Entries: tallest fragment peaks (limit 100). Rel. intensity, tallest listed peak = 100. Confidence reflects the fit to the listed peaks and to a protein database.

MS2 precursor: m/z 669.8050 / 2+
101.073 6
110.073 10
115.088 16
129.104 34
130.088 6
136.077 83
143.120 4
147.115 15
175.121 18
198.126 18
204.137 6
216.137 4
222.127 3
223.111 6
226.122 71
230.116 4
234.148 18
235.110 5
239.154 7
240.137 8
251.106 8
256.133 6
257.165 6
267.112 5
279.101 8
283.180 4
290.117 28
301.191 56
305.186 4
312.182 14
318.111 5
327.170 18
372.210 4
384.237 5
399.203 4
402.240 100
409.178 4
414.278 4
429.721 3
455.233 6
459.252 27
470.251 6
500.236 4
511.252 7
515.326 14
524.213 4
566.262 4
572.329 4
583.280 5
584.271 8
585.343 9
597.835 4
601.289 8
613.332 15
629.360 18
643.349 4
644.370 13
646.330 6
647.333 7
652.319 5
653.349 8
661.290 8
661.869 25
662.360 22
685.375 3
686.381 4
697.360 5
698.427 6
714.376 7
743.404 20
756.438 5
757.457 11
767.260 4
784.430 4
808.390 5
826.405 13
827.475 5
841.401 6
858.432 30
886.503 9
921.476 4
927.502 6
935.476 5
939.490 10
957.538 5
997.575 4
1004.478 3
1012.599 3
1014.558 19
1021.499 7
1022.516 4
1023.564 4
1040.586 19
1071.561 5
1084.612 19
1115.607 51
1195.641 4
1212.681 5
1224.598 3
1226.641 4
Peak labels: y1 175.121, y2 312.182, y3 459.252, y5 629.360, y6 743.404, y6++ 372.210, y7 858.432, y7++ 429.721, y8 1021.499, y8++ 511.252, b3 318.111, y7-NH3 841.401, y8-NH3 1004.478, y9-NH3++ 584.271, a3 290.117, p-NH3++ 661.290, H immonium 110.073, Y immonium 136.077
Match: N[Ammonia-loss]GYYDNGIFHR
Reliability: toss-up, 55%
Next best: none of these [toss-up, 45%]

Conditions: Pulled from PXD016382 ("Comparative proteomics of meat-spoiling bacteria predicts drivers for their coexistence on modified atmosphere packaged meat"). Recorded for this sample: material: bacterial cells; medium: meat simulation medium; time: exponential growth phase. Protease used: trypsin. How were the spectra acquired? On Q Exactive HF-X, using HCD.